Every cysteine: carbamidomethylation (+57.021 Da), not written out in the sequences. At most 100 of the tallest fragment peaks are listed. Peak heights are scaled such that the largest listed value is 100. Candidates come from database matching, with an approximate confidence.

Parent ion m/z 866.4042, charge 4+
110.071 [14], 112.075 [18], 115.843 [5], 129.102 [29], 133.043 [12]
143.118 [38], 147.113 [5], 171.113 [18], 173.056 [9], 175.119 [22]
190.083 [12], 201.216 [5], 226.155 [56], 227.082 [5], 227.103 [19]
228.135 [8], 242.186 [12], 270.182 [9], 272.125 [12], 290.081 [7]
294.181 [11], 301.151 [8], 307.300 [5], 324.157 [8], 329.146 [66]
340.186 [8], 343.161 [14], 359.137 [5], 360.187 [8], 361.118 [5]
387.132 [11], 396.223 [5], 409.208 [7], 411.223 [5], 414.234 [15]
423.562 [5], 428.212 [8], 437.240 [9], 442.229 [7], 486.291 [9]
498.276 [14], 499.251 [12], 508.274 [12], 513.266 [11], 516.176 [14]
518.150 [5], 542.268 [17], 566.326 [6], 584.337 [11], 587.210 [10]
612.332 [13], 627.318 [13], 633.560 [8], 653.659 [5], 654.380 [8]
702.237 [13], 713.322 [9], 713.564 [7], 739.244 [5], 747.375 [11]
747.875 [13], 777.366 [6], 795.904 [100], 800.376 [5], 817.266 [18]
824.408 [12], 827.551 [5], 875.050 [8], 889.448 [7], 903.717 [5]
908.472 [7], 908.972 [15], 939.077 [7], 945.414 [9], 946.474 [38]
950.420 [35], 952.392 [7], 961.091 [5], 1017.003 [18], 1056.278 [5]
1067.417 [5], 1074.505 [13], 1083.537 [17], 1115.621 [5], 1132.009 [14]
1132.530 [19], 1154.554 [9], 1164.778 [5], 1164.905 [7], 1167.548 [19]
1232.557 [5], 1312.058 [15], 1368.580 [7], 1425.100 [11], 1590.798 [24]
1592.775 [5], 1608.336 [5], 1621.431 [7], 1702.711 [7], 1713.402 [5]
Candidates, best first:
- (+42.01)-AVDSGNDVTDIADDGCPKPPEIAHGYVEHSVR (90%)
Elemental formula: C146H224N42O54S; Calculated monoisotopic mass: 3461.5794 Da; Precursor mass error: +2.4 ppm; Explained intensity: 39%; Bonds covered: 13 of 31; Organism: Homo sapiens
What each peak is: 175.119 -> y1 | 498.276 -> y4 | 627.318 -> y5 | 889.448 -> y7 | 946.474 -> y8 | 1083.537 -> y9 | 542.268 -> y9(2+) | 1154.554 -> y10 | 747.375 -> y13(2+) | 1590.798 -> y14 | 795.904 -> y14(2+) | 908.472 -> y16(2+) | 1017.003 -> y18(2+) | 1074.505 -> y19(2+) | 1167.548 -> y21(2+) | 324.157 -> internal PPE | 329.146 -> internal NDV | 340.186 -> internal PEI | 411.223 -> internal PEIA | 437.240 -> internal PPEI | 508.274 -> internal PPEIA | 110.071 -> imm H | 133.043 -> imm C(cam) | 747.875 -> y13(2+) M+1 | 908.972 -> y16(2+) M+1

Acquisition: The sample was obtained from Homo sapiens. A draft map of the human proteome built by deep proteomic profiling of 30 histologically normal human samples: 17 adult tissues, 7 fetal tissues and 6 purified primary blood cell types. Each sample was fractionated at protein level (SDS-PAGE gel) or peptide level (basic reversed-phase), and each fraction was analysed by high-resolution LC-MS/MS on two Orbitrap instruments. Sample conditions: clinical group: histologically normal; time: adult; material: kidney; extract: SDS-PAGE gel protein fractionation; method: gel fractionation, LTQ Orbitrap Elite; fraction: 29. These are HCD spectra.